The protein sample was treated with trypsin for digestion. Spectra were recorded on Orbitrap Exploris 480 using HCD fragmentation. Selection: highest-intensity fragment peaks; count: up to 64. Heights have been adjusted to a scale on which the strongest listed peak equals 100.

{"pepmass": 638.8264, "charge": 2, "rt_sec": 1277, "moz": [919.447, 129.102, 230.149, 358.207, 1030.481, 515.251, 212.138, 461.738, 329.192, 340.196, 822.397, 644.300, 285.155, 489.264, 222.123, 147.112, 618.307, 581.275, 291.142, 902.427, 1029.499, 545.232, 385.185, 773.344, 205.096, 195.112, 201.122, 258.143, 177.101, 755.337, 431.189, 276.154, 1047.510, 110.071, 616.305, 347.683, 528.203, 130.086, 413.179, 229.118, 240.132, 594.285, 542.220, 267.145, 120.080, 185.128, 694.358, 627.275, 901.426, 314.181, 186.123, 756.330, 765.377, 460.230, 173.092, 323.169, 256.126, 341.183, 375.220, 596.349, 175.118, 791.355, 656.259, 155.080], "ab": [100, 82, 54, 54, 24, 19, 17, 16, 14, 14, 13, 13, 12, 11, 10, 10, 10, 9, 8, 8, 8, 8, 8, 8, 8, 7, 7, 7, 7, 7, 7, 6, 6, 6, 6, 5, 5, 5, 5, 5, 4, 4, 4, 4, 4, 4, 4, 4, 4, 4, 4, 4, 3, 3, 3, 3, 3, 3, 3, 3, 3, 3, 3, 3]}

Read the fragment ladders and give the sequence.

The precursor, m/z 638.8264 with charge state 2+, has neutral mass 1275.638 Da.

The y ladder begins at 19.018 (water plus a proton) and is read from the C-terminus:
y1 147.112: +128.094 = K
y2 276.154: +129.042 = E
y3 375.220: +99.066 = V
y4 489.264: +114.044 = N
y5 618.307: +129.043 = E
y6 765.377: +147.070 = F
y7 822.397: +57.020 = G
y8 919.447: +97.050 = P
y9 1047.510: +128.063 = Q
Delta (MH+ - last y): 229.14 = maybe K + T; order not shown

b series (read from the N-terminus; start 1.007, a proton):
b2 230.149: +229.142 = maybe K + T; order not shown
b3 358.207: +128.058 = Q
b ion 902.427: +544.220 = an unresolved gap
From the last b ion to the whole peptide (MH+, less water): 356.21 = an unresolved gap

Sequence with mass gaps: <gap 229.142>QPGFENVEK.

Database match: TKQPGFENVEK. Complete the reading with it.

229.142: TK, 229.143 by calculation
Peptide mass: 1275.646 Da (calculated).

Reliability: confident, 99%
What each peak is: y(8) at 919.447 | y(1)-H2O at 129.102 | b(2) at 230.149 | b(3) at 358.207 | y(9)-NH3 at 1030.481 | y(9)-H2O 2+ at 515.251 | b(2)-H2O at 212.138 | b(3)-H2O at 340.196 | y(7) at 822.397 | internal PGFENV at 644.300 | y(4) at 489.264 | y(1) at 147.112 | y(5) at 618.307 | b(8) at 902.427 | y(9)-H2O at 1029.499 | internal PGFEN at 545.232 | internal GF at 205.096 | internal VE-CO at 201.122 | y(2)-H2O at 258.143 | internal GF-CO at 177.101 | internal PGFE at 431.189 | y(2) at 276.154 | y(9) at 1047.510 | y(1)-NH3 at 130.086 | internal VE at 229.118 | Imm-F at 120.080 | y(8)-H2O at 901.426 | y(6) at 765.377 | y(8) 2+ at 460.230 | b(3)-NH3 at 341.183 | y(3) at 375.220 | internal PG at 155.080